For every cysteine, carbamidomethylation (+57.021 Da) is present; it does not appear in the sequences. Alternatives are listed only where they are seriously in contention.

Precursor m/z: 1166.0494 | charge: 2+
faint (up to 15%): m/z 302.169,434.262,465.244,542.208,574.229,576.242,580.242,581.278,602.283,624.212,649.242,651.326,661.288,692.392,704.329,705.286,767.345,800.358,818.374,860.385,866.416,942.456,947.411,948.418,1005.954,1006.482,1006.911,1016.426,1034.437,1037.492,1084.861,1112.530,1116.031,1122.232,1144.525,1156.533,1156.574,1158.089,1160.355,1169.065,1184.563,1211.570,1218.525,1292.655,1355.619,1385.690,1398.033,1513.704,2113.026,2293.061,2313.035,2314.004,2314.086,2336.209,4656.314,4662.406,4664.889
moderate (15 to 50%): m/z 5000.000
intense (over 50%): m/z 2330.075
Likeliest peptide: SMTQQELESLFADSGCIISSK (prob. 99%)
Chemical formula: C97H159N25O37S2 | Calculated mass: 2330.0770 Da | Error: +3.1 ppm | Matched intensity: 16% | Backbone bonds with an ion: 11 of 20 | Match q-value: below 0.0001 | Observed mass: 2330.084 Da | Order not fixed by the main ion series: S1-M2, A12-I17, I18-K21
Ions assigned:
434.262 → y4
576.242 → b5
705.286 → b6
800.358 → b7-18
818.374 → b7
942.456 → y17^2
947.411 → b8
1006.482 → y18^2
1016.426 → b9-18
1034.437 → b9
1037.492 → y10
1184.563 → y11
1513.704 → y14
2113.026 → y19

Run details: The sample derives from Adineta vaga. Sample conditions: material: whole animal soluble protein extract. The digesting enzyme was trypsin. Instrument for these spectra: timsTOF Pro.